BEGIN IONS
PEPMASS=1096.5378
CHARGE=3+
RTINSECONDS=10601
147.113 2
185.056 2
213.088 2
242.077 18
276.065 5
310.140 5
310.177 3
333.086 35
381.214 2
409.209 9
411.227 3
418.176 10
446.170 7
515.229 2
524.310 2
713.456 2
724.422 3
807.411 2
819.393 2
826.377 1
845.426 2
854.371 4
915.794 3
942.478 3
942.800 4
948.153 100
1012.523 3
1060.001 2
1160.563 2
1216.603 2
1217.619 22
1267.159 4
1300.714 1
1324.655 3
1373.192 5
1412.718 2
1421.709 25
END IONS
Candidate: DC[+57.0215]GLPPDVPNAQPALEGRTSFPEDTVITYK (firm)
Modifications: carbamidomethylation on C2
Calculated mass: 3286.5816 Da
Precursor mass error: +3.0 ppm
From protein: Complement decay-accelerating factor (CD55, P08174)
Organism: Homo sapiens
Assignments: 147.113: y1; 213.088: internal PD; 276.065: b2; 310.140: internal PPD; 310.177: y2; 333.086: b3; 409.209: internal PPDV; 411.227: y3; 418.176: a4; 446.170: b4; 524.310: y4; 724.422: y6; 807.411: y14²⁺; 826.377: a8; 854.371: b8; 1012.523: y18²⁺; 1160.563: b22²⁺; 1217.619: y22²⁺; 1267.159: y23²⁺; 1324.655: y24²⁺; 1373.192: y25²⁺; 1412.718: y26-H2O²⁺; 1421.709: y26²⁺

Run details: Species sampled: Homo sapiens. Fragmentation mode: HCD.